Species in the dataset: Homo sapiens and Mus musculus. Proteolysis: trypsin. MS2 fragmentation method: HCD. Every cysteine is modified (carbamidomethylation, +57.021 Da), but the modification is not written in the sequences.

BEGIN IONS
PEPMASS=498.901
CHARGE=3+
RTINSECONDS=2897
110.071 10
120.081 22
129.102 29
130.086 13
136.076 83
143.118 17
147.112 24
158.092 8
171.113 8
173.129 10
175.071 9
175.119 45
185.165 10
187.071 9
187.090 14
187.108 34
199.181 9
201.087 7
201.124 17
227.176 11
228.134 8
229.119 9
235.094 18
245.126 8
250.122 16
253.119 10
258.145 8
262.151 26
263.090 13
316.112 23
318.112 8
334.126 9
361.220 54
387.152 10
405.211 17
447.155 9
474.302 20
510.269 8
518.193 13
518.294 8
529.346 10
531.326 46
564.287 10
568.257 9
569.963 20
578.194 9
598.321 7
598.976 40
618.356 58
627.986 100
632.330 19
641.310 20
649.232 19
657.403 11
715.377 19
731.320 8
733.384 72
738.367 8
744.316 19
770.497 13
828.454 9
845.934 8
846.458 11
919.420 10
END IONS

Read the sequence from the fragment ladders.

The precursor's neutral mass is 1493.681 Da, given m/z 498.901 and charge 3+.

Here is the y series, read from the C-terminus and starting from water plus a proton (19.018):
y1 175.119: +156.101 = R
y2 262.151: +87.032 = S
y3 361.220: +99.069 = V
y4 474.302: +113.082 = L/I
y5 531.326: +57.024 = G
y6 618.356: +87.030 = S
y7 733.384: +115.028 = D
Beyond the last y ion, up to the whole peptide (MH+): 761.30 = a gap (residues unknown)

b series, N-terminal end first, starting from the mass of a proton (1.007):
b2 263.090: +262.083 = tentatively D + F, or M + M, order unknown
b3 334.126: +71.036 = A
b5 578.194: +244.068 = tentatively D + E, order unknown
b6 649.232: +71.038 = A

Given the precursor mass, the b ion at 649.232 and the y ion at 733.384 break bonds that are 113.08 apart: L/I

The steps fix (262.083 Da)A(244.068 Da)ALDSGLVSR, where a mass stands for residues that they leave open. Read L as L or I.

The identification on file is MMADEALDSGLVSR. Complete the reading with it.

The gap of 262.083 is MM, calculated 262.081.
The gap of 244.068 is DE, calculated 244.070.
Total: 1493.685 Da calculated, 1493.681 Da from the precursor.

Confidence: almost certain
Assigned peaks:
| m/z | ion |
|---|---|
| 158.09 | y1-NH3 |
| 175.12 | y1 |
| 235.09 | a2 |
| 245.13 | y2-NH3 |
| 258.15 | internal SGL |
| 262.15 | y2 |
| 263.09 | b2 |
| 316.11 | b3-H2O |
| 318.11 | internal MAD |
| 334.13 | b3 |
| 361.22 | y3 |
| 387.15 | internal ADEA |
| 447.16 | internal MADE |
| 474.30 | y4 |
| 531.33 | y5 |
| 578.19 | b5 |
| 618.36 | y6 |
| 649.23 | b6 |
| 715.38 | y7-H2O |
| 733.38 | y7 |
| 828.45 | y8-H2O |